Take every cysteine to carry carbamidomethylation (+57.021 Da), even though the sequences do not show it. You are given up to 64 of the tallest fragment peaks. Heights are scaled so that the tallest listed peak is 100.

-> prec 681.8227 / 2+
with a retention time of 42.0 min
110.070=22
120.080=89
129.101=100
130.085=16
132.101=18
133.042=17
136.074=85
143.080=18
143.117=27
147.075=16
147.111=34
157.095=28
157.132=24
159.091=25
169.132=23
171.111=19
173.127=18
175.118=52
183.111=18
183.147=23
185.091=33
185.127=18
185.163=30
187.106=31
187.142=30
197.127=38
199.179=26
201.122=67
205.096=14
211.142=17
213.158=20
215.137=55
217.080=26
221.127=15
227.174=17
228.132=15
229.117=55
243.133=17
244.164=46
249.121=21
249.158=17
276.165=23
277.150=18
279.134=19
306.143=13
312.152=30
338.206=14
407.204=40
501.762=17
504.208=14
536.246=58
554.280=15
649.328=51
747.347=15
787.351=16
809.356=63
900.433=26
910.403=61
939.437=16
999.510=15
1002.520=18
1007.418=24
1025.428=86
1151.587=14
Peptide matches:
1. (-17.03)-QIIDTCLEMTR 99%
Mods: cyclisation to pyroglutamate on the N-terminus | Calculated mass: 1361.6319 Da | Matched intensity: 29% | Backbone bonds with an ion: 8 of 10 | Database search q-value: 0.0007 | Neutral mass: 1361.631 Da
Interpreted peaks:
ion	m/z
y1+	175.118
y2+	276.165
y3+	407.204
y4+	536.246
y5+	649.328
y6+	809.356
y7+	910.403
y8+	1025.428
b3+	338.206
b5+	554.280
y8-H2O+	1007.418
y8-H2O++	504.208
a2+	197.127
imm. C(cam)	133.042

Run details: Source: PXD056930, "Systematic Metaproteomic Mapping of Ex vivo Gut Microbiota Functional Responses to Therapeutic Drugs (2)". Recorded for this sample: organism: human gut metagenome; material: feces (ex vivo cultured gut microbiota). The sample was digested using trypsin. Setup: Orbitrap Exploris 480, HCD.